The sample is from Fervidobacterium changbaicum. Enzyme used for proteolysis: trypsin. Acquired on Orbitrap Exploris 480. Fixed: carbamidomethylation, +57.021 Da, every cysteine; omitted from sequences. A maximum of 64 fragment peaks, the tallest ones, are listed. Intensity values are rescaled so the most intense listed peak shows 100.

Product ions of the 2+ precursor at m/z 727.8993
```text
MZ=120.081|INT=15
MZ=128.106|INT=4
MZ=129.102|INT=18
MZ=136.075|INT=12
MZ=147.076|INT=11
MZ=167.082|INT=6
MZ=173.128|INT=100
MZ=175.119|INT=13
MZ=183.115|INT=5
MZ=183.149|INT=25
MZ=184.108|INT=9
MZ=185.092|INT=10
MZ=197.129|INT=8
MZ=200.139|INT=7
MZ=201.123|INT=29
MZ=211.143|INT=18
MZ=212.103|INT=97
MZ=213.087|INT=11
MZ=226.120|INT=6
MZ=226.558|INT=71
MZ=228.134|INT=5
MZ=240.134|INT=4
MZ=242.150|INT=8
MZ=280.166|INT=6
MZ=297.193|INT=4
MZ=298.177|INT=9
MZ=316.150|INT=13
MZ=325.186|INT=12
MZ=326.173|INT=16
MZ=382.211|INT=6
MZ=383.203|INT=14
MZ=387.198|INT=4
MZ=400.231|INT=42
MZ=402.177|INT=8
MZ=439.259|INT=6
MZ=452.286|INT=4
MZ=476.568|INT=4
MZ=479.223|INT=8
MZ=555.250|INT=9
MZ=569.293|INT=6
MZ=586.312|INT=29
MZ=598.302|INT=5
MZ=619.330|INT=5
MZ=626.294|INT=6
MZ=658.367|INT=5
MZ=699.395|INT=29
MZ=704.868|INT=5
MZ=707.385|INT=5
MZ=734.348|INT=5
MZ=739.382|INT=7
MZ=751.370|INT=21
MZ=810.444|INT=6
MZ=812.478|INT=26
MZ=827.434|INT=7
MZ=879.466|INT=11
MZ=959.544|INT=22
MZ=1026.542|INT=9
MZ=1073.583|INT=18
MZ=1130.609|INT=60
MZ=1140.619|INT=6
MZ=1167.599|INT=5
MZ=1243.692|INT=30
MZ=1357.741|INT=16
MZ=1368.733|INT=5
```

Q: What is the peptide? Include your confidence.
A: PNIGNFLLWPQR
Probability: 0.99

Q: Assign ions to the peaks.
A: 212.103 [b2], 1130.609 [y9], 400.231 [y3], 1243.692 [y10], 586.312 [y4], 699.395 [y5], 812.478 [y6], 959.544 [y7], 1073.583 [y8], 1357.741 [y11], 120.081 [immonium F], 383.203 [y3-NH3], 175.119 [y1], 325.186 [b3], 184.108 [a2], 479.223 [b5-NH3], 739.382 [b7-NH3], 200.139 [int. NI-CO], 226.120 [int. PQ], 382.211 [b4], 626.294 [b6-NH3], 228.134 [int. NI], 297.193 [a3]

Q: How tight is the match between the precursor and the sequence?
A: The error is +0.7 ppm, given a calculated m/z of 727.8988.

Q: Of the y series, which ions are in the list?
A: y1, y3, y4, y5, y6, y7, y8, y9, y10 and y11.